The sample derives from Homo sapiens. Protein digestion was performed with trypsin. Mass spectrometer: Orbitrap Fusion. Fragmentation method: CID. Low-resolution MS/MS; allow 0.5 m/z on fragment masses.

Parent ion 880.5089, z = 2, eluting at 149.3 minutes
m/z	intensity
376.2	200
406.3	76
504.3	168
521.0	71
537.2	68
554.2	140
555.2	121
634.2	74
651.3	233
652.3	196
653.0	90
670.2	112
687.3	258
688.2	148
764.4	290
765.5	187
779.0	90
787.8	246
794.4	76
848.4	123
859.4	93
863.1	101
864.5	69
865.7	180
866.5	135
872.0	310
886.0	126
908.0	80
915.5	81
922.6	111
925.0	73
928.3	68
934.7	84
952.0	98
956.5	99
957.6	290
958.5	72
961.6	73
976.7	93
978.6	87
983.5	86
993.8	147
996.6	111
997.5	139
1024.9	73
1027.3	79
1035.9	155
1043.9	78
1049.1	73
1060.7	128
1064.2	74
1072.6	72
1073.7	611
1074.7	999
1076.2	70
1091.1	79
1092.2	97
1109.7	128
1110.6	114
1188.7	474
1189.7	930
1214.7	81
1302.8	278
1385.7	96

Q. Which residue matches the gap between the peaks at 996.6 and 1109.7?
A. A gap of 113.1 fits leucine or isoleucine (L/I), residue mass 113.1.

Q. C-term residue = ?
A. The residue is lysine (K).

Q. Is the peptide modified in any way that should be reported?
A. Yes. Modification entry: a TMT 6/10/11-plex tag on K14.

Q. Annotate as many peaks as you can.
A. y1 +K(tmt) = 376.2; y2 +Q = 504.3; y3 +F = 651.3; y4 +L = 764.4; y6 +VI = 976.7; y7 +P = 1073.7; y7 2+ = 537.2; y8 +D = 1188.7; b7 = 687.3; b10 +PVI = 996.6; b11 +L = 1109.7; y5-H2O = 859.4; b6-H2O = 554.2; b7-NH3 = 670.2; b7 13C = 688.2; y4 13C = 765.5; b11 13C = 1110.6

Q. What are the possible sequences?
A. SVGNTIDPVILFQK(tmt)
Confidence: 99%

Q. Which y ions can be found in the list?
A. y1, y2, y3, y4, y6, y7 and y8.